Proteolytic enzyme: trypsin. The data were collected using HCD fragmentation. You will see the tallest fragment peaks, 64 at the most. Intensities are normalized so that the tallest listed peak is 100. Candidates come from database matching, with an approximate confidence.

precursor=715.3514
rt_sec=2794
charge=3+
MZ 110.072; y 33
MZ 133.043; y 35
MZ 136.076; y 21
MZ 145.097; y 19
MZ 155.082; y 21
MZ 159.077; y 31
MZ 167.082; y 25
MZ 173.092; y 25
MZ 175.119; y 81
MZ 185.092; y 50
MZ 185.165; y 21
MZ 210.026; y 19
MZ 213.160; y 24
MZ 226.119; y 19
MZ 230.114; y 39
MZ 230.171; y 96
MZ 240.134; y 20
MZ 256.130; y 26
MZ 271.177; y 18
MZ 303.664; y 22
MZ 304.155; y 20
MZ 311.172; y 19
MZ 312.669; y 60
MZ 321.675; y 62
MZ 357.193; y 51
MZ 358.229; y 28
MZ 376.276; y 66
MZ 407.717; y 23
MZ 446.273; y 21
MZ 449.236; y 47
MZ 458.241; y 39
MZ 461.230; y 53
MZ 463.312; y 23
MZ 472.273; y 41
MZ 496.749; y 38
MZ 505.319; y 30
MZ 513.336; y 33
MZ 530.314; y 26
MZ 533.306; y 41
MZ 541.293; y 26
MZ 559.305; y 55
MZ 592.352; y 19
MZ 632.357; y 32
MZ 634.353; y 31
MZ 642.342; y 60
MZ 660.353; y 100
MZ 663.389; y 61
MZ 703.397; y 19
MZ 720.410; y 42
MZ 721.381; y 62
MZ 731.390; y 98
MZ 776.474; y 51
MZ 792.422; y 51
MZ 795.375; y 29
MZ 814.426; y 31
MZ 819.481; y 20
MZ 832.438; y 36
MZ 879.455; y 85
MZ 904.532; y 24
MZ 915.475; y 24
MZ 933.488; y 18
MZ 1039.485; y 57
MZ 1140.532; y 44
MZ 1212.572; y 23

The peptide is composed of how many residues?
It has 20 residues.

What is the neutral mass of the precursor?
Evaluating 3 × (m/z − 1.00728) gives 2143.032 Da.

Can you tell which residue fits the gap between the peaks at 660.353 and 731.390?
Gap of 71.037 observed, consistent with residue mass 71.037 for alanine (A).

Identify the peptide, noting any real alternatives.
(tmt)-GANSTATTATC(cam)SASTSSALR
Probability: 99%
Other candidates: none in contention

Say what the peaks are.
imm(C(cam)) (133.043), int. TA-CO (145.097), int. TA-H2O (155.082), int. SA (159.077), int. TA (173.092), y(1) (175.119), tag ion (230.171), y(2)-NH3 (271.177), b(2) (358.229), y(4) (446.273), b(3) (472.273), y(5) (533.306), b(4)-H2O (541.293), b(4) (559.305), a(5) (632.357), y(6) (634.353), b(5)-H2O (642.342), b(5) (660.353), a(6) (703.397), y(7) (721.381), b(6) (731.390), y(8) (792.422), b(7)-H2O (814.426), b(7) (832.438), y(9) (879.455), b(8)-H2O (915.475), b(8) (933.488), y(10) (1039.485), y(11) (1140.532)

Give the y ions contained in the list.
y1, y4, y5, y6, y7, y8, y9, y10 and y11.